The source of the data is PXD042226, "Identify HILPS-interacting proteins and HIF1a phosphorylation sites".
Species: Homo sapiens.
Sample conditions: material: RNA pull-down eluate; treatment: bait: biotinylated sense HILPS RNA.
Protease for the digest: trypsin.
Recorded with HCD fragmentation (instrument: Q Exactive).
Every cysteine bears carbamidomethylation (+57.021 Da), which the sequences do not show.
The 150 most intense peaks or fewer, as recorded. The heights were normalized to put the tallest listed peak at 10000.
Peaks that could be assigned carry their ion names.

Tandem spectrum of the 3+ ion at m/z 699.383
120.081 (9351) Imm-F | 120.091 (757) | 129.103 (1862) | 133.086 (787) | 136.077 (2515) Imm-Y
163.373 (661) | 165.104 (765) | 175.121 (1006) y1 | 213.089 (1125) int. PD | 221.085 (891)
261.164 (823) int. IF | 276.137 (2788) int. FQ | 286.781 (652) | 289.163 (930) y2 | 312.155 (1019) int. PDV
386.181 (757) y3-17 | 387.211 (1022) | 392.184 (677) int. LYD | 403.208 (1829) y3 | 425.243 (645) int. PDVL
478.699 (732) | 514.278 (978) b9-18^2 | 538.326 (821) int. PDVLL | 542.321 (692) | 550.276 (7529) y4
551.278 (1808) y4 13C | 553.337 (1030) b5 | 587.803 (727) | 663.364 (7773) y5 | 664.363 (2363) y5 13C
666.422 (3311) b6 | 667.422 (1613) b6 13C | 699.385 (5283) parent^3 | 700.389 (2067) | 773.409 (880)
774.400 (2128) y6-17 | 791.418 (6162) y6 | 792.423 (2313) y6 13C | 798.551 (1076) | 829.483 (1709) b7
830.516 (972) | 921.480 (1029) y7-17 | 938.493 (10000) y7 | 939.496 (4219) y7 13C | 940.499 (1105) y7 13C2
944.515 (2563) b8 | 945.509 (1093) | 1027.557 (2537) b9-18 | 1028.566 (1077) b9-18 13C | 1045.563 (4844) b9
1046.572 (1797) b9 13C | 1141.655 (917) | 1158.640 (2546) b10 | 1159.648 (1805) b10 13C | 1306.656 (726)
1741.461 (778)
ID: KPDVLLYDTIFQIFNNR (confidence 99%)
Bond coverage: 12 of 16; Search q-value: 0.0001; Order not shown by the fragments: K1-L5